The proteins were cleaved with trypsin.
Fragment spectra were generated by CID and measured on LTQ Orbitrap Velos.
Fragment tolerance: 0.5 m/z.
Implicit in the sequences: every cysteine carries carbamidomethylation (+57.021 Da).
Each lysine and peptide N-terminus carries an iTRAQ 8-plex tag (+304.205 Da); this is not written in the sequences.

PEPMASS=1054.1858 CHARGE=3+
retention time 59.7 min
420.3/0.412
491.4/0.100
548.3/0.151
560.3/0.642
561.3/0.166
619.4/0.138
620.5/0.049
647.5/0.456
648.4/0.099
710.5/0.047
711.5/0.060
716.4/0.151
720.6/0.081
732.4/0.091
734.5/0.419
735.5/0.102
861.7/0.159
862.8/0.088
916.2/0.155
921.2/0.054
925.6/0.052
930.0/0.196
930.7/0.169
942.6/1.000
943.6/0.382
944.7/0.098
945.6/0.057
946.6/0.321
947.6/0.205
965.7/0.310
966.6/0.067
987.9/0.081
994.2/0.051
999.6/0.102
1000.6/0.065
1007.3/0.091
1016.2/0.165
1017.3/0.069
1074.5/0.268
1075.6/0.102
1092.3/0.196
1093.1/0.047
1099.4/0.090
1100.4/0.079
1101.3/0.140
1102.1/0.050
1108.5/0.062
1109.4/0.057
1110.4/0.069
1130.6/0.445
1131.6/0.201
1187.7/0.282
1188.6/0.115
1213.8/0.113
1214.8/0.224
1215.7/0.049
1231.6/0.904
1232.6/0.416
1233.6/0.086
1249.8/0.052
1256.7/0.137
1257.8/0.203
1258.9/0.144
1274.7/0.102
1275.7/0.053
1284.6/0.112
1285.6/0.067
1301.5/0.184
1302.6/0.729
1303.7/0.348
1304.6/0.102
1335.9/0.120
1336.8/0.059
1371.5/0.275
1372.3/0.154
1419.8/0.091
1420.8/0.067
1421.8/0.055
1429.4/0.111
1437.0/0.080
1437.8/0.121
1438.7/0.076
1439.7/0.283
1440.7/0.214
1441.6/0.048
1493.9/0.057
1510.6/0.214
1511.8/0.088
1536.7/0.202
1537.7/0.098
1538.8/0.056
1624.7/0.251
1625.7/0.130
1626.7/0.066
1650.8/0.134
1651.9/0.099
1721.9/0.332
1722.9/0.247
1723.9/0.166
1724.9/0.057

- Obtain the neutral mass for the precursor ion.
  3159.536 Da [(m/z − 1.00728) × 3].

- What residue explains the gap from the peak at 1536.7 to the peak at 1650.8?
  Subtraction gives 114.1, which matches the residue mass of asparagine (N) (114.0).

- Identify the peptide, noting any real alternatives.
  * DAGVSPDQISYVNAHATSTPLGDAAENR	confident, 99%

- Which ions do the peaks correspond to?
  560.3 = y5 | 732.4 = y7 | 942.6 = y9 | 1130.6 = y11 | 1231.6 = y12 | 1302.6 = y13 | 1439.7 = y14 | 720.6 = y14²⁺ | 1624.7 = y16 | 987.9 = y19²⁺ | 1335.9 = y26²⁺ | 1371.5 = y27²⁺ | 420.3 = b1 | 491.4 = b2 | 548.3 = b3 | 647.5 = b4 | 734.5 = b5 | 946.6 = b7 | 1074.5 = b8 | 1187.7 = b9 | 1274.7 = b10 | 1437.8 = b11 | 1536.7 = b12 | 1650.8 = b13 | 1721.9 = b14 | 861.7 = b14²⁺ | 930.0 = b15²⁺ | 965.7 = b16²⁺ | 1016.2 = b17²⁺ | 1301.5 = b23²⁺ | 1437.0 = b26²⁺ | 711.5 = y14-H2O²⁺ | 716.4 = b5-H2O | 1256.7 = b10-H2O | 1419.8 = b11-H2O | 921.2 = b15-H2O²⁺ | 1007.3 = b17-H2O²⁺ | 1101.3 = b19-H2O²⁺ | 619.4 = a4 | 1257.8 = y24²⁺ or b10-NH3 | 561.3 = y5 13C | 648.4 = b4 13C | 735.5 = b5 13C | 943.6 = y9 13C | 947.6 = b7 13C | 1075.6 = b8 13C | 1131.6 = y11 13C | 1188.6 = b9 13C | 1232.6 = y12 13C | 1275.7 = b10 13C | 1303.7 = y13 13C | 1438.7 = b11 13C | 1440.7 = y14 13C | 1537.7 = b12 13C | 1625.7 = y16 13C | 1651.9 = b13 13C | 1722.9 = b14 13C

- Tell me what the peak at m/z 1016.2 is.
  m/z 1016.2 is labelled b17²⁺, which refers to the first 17 residues (DAGVSPDQISYVNAHAT), charge 2+.

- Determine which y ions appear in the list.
  y5, y7, y9, y11, y12, y13, y14, y16, y19, y26 and y27.